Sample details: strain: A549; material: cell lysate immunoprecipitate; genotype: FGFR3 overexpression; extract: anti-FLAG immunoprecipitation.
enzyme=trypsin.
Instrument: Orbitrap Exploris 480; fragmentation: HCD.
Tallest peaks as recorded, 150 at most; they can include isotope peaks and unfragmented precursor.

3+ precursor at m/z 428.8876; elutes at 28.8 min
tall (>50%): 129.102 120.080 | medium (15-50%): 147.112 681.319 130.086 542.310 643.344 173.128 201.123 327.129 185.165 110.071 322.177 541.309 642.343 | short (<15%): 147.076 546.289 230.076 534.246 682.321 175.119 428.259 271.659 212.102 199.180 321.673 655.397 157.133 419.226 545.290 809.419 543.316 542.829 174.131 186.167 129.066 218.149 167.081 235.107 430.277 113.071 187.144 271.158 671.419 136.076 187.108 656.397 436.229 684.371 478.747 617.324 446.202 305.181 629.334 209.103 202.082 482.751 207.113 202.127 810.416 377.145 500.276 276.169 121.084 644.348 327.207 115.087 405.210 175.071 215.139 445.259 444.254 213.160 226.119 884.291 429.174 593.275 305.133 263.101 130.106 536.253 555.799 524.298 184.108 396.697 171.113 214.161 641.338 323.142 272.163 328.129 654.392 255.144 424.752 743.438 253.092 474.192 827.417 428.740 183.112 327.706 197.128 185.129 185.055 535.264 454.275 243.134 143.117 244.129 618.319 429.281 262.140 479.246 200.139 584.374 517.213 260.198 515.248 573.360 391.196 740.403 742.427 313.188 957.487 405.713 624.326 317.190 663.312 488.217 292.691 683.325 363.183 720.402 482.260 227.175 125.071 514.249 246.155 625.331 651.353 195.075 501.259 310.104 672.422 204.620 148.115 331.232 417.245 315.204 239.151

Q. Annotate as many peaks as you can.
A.
120.080  imm F
121.084  imm F+i
129.102  y1-18
130.086  y1-17
130.106  y1-18+i
147.076  a2
147.112  y1
148.115  y1+i
175.071  b2
260.198  y2
331.232  y3
424.752  y7(2+)
482.260  y8(2+)
555.799  y9(2+)
573.360  y5
656.397  y6-64
720.402  y6

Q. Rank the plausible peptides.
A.
- SSFDKM[Oxidation]IEAIK (prob. 95%)

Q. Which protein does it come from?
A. FACT complex subunit SPT16 (SUPT16H, Q9Y5B9), residues 116 to 126.

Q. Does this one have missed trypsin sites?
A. It contains 1, located after K5.

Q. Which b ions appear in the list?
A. b2.

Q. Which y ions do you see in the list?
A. y1, y2, y3, y5, y6, y7, y8 and y9.